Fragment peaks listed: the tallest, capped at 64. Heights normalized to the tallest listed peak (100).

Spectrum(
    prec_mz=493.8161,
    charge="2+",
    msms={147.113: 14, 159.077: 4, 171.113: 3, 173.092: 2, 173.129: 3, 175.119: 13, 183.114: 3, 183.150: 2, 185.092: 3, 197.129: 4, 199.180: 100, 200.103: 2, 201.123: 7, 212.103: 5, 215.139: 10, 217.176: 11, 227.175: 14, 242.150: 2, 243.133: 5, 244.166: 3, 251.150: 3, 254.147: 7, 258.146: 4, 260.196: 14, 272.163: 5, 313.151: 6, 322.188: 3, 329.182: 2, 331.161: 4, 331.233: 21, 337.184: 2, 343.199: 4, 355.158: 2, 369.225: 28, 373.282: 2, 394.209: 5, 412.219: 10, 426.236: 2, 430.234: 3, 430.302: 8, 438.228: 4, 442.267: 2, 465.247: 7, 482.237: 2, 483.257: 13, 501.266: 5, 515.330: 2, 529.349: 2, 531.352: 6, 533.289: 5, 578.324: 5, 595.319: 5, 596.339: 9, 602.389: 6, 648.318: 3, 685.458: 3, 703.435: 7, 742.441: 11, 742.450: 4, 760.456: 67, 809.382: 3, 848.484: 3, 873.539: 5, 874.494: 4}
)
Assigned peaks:
147.113 y1
159.077 internal GT
171.113 internal IG
173.092 internal TA
173.129 internal TV-CO
183.114 internal TV-H2O
199.180 a2
201.123 internal TV
227.175 b2
260.196 y2
331.161 internal GTAT
331.233 y3
343.199 internal IGTA
430.302 y4
531.352 y5
602.389 y6
703.435 y7
742.450 y8-H2O
760.456 y8
873.539 y9
Rank 1: LIGTATVALK, probability 99%
Modifications: none
Theoretical neutral mass: 985.6172 Da
Precursor mass error: +0.5 ppm
Intensity explained: 56%
Bonds covered: 9 of 9
From protein: Myoferlin (MYOF, Q9NZM1)
Location: 80-89
Protein's organism: Homo sapiens
Residues whose order the peaks leave open: none

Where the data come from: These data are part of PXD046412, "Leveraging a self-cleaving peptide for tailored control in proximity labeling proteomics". The specimen is from Homo sapiens. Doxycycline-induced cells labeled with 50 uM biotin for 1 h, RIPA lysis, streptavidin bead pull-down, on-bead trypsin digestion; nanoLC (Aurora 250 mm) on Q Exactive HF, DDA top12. Sample details: material: cells; extract: streptavidin pull-down of biotinylated proteins. enzyme=trypsin. Which instrument? Q Exactive HF. These are deconvoluted peaks, so an ion of higher charge, the precursor included, can appear at its 1+ m/z.